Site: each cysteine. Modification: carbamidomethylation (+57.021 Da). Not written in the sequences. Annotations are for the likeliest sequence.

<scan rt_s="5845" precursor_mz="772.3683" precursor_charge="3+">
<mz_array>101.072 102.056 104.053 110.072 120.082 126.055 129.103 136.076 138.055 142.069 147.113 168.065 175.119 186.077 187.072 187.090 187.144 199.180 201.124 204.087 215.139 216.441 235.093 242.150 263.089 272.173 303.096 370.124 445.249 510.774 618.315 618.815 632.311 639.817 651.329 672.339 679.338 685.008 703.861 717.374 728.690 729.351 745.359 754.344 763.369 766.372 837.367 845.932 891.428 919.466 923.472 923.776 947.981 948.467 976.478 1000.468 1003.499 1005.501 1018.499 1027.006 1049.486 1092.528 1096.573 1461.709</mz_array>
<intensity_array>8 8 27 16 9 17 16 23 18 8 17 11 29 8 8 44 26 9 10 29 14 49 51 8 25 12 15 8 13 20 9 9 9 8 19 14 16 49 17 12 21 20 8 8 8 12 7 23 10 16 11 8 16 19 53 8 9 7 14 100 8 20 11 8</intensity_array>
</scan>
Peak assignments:
* 175.119 = y1
* 717.374 = y6
* 510.774 = y8++
* 639.817 = y10++
* 703.861 = y11++
* 845.932 = y13++
* 919.466 = y14++
* 947.981 = y15++
* 976.478 = y16++
* 651.329 = y16+++
* 1027.006 = y17++
* 685.008 = y17+++
* 1092.528 = y18++
* 728.690 = y18+++
* 263.089 = b2
* 1003.499 = y8-NH3
* 1018.499 = y17-NH3++
* 235.093 = a2
* 766.372 = parent-H2O+++
* 102.056 = imm. E
* 104.053 = imm. M
* 110.072 = imm. H
* 120.082 = imm. F
* 136.076 = imm. Y
Possible identities:
#1 MMTGGFFHKEEFRPNAPYR	near certain, 99%
Calculated monoisotopic mass: 2314.0776 Da; Explained intensity: 52%; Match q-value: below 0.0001; From protein: 4-aminobutyrate aminotransferase, mitochondrial (ABAT, P80404); Position in protein: 359-377; Protein's organism: Homo sapiens; Residues whose order the peaks leave open: F7-H8, F12-R13, P14-Y18

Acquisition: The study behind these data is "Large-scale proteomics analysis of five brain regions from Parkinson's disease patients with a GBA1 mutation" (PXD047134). The specimen is from Homo sapiens. The sample: material: brain tissue; clinical group: idiopathic Parkinson's disease. Cleaved with trypsin. MS2 spectra: HCD, acquired on Q Exactive HF.